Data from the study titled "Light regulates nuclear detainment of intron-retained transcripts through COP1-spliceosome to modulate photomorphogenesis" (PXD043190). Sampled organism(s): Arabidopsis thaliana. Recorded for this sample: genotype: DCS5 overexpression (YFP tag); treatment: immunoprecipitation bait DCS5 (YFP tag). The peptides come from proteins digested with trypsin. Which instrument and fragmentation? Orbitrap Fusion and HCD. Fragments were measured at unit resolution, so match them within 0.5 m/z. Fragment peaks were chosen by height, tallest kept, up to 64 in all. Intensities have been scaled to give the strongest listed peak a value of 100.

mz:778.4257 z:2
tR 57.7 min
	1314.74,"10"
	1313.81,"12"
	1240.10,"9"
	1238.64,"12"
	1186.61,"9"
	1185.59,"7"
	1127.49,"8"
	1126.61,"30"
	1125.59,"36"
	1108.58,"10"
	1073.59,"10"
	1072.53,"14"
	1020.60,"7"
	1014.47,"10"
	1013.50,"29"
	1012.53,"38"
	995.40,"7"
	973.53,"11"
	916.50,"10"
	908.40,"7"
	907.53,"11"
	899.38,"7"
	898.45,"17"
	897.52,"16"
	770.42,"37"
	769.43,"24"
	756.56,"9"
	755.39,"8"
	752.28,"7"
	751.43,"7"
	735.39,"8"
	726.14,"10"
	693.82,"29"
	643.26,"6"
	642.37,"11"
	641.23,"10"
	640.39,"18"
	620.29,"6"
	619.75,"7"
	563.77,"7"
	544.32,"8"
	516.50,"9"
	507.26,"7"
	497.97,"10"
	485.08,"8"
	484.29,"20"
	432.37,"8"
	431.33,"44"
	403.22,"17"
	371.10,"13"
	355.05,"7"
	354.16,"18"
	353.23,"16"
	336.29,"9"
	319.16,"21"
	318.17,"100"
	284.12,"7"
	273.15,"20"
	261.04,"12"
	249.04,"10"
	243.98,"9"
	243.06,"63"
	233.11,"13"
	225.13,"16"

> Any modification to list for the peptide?
No, none to report.

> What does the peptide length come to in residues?
14 residues.

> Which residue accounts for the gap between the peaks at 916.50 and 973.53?
Gap: 57.03 | Match: glycine (G) | Residue mass: 57.02

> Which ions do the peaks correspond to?
b3 (318.17), y2 (243.06), b4 (431.33), y9 (1012.53), y10 (1125.59), y10+i (1126.61), y9+i (1013.50), y4 (484.29), y3-NH3 (354.16), y6 (640.39), a4 (403.22), b8-H2O (898.45), y3-H2O (353.23), y8 (897.52), y2-H2O (225.13), b10 (1072.53), y3 (371.10), b12 (1313.81), y11 (1238.64), b9 (973.53), b13²⁺ (726.14), b10+i (1073.59), y10-NH3 (1108.58), b8 (916.50), b12+i (1314.74), y6+i (641.23), y9-H2O²⁺ (497.97), b4+i (432.37), b5 (544.32), y7-H2O (751.43), y9-NH3 (995.40), y11²⁺ (619.75), b11 (1185.59), b8-H2O+i (899.38)

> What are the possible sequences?
GLFIIDKEGVIQHS
Conf.: 0.99

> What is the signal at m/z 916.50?
Ion: b8. m/z: 916.50. Corresponds to the first 8 residues (GLFIIDKE), charge 1+.

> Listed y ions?
y2, y3, y4, y6, y8, y9, y10 and y11.